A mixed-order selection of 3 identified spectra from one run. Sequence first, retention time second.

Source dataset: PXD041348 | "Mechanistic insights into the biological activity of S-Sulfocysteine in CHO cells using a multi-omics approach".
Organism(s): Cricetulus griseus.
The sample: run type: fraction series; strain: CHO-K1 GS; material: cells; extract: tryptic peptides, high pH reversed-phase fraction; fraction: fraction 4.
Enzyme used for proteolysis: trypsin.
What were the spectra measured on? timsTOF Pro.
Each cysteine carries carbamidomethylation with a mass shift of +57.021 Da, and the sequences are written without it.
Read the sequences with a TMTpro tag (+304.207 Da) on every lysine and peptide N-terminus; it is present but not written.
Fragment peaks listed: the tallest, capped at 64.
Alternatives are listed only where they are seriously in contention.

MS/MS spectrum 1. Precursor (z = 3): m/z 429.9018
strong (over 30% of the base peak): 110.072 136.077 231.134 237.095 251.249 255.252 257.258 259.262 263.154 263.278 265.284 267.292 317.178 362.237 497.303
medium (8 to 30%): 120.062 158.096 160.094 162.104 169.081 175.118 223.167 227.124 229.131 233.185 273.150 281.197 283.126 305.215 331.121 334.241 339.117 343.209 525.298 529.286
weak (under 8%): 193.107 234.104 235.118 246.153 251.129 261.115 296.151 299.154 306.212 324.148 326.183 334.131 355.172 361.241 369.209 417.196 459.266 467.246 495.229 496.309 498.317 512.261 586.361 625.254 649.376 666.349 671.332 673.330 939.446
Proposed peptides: {"GYPHWPAR": 0.99}
Peak labels:
175.118 → y1
246.153 → y2
343.209 → y3
529.286 → y4
666.349 → y5
362.237 → b1
525.298 → b2
229.131 → y2-NH3
326.183 → y3-NH3
512.261 → y4-NH3
334.241 → a1
497.303 → a2
110.072 → immonium H
136.077 → immonium Y
305.215 → cleaved tag
Recorded at 63.8 min

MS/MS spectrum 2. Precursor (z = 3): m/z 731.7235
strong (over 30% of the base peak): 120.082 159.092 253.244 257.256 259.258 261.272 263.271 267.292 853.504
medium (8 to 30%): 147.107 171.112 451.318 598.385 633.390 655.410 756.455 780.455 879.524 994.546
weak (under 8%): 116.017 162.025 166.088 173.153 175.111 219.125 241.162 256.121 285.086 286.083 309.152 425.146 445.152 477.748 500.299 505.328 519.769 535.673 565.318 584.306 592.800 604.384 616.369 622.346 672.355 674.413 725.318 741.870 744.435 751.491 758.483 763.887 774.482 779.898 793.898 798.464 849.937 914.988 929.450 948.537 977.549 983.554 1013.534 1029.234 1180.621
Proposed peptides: {"SIQFVDWCPTGFK": 0.99}
Peak labels:
451.318 → y1
598.385 → y2
655.410 → y3
756.455 → y4
853.504 → y5
1013.534 → y6
505.328 → b2
633.390 → b3
780.455 → b4
879.524 → b5
994.546 → b6
1180.621 → b7
616.369 → b3-NH3
120.082 → immonium F
159.092 → immonium W
Recorded at 146.7 min

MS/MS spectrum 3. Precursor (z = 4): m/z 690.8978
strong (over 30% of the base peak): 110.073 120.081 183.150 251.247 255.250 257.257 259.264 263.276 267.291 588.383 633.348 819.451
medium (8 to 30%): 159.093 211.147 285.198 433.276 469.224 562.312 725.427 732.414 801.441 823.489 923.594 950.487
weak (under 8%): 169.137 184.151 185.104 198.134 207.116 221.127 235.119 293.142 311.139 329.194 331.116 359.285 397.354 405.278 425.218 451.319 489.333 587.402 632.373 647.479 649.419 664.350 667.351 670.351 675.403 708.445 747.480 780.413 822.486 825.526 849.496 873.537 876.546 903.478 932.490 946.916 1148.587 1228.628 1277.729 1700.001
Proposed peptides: {"QEAVSMIPPLLLNVEPHHK": 0.99}
Peak labels:
451.319 → y1
588.383 → y2
725.427 → y3
822.486 → y4
1277.729 → y8
849.496 → y12(2+)
433.276 → b1
562.312 → b2
633.348 → b3
732.414 → b4
819.451 → b5
950.487 → b6
801.441 → b5-H2O
932.490 → b6-H2O
405.278 → a1
110.073 → immonium H
Recorded at 139.2 min